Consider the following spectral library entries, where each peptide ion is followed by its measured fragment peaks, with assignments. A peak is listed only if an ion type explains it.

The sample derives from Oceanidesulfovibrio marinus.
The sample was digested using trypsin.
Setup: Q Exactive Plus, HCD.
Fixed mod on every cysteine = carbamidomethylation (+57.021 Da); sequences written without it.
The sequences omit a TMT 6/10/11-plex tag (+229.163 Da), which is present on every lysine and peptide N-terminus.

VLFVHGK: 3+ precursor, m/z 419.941
110.071	100 "imm(H)"
120.081	12 "imm(F)"
230.170	34 "intact tag"
285.681	43 "y3++"
301.243	3 "a1"
329.238	7 "b1"
376.275	41 "y1"
433.297	65 "y2"
442.322	23 "b2"
561.395	4 "a3"
570.355	17 "y3"
589.390	42 "b3"
660.465	4 "a4"
688.458	21 "b4"
Match confidence: near certain

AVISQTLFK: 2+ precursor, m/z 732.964
120.081	52 "imm(F)"
230.170	63 "intact tag"
301.207	19 "b1"
376.275	100 "y1"
400.275	26 "b2"
513.359	18 "b3"
523.345	10 "y2"
600.396	16 "b4"
952.567	13 "y6"
Match confidence: near certain

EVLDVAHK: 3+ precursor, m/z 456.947
110.072	79 "imm(H)"
230.170	100 "intact tag"
257.171	77 "y2++"
292.689	19 "y3++"
376.276	81 "y1"
513.335	38 "y2"
584.371	13 "y3"
686.392	67 "b4"
785.462	21 "b5"
856.500	14 "b6"
Match confidence: very likely